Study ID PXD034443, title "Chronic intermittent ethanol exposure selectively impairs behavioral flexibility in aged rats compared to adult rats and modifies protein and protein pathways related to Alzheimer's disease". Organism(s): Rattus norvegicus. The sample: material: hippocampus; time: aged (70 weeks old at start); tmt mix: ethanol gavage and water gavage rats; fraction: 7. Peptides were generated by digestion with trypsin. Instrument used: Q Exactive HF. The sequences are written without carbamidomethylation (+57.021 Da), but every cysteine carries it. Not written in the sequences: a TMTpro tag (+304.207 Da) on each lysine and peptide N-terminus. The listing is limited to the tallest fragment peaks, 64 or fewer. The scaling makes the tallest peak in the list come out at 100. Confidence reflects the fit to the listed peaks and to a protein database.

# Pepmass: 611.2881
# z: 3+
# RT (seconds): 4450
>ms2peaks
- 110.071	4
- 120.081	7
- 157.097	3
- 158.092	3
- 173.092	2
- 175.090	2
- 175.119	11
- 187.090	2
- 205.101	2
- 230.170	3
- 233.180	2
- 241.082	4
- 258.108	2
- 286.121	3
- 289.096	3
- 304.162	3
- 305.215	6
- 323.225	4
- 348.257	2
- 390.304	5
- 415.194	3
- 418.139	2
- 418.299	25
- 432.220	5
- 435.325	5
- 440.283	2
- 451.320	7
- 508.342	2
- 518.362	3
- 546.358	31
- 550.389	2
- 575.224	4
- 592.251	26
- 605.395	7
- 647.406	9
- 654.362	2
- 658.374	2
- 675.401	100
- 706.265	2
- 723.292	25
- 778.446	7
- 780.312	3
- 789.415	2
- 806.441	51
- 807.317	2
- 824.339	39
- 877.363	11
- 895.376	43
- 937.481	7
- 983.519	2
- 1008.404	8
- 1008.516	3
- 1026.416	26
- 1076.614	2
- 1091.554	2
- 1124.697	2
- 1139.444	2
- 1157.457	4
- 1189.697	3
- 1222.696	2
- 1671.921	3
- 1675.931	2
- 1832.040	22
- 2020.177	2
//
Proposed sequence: LQEMMATMCQER
Probability correct: 99%
Modified residues: only the fixed ones; Intensity explained: 82%; Cleavages seen: 11 of 11; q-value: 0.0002; Protein's organism: Rattus norvegicus; Order not shown by the fragments: none
Fragment matches: y1-NH3 at 158.092, AT internal at 173.092, y1 at 175.119, QE internal at 258.108, CQ internal at 289.096, y2 at 304.162, cleaved tag at 305.215, a1 at 390.304, y3-NH3 at 415.194, CQE internal at 418.139, b1 at 418.299, y3 at 432.220, a2 at 518.362, b2 at 546.358, y4-NH3 at 575.224, y4 at 592.251, a3 at 647.406, b3-NH3 at 658.374, b3 at 675.401, y5-NH3 at 706.265, y5 at 723.292, a4 at 778.446, b4-NH3 at 789.415, b4 at 806.441, y6-NH3 at 807.317, y6 at 824.339, y7-H2O at 877.363, y7 at 895.376, b5 at 937.481, y8-H2O at 1008.404, b6 at 1008.516, y8 at 1026.416, b7-H2O at 1091.554, y9-H2O at 1139.444, y9 at 1157.457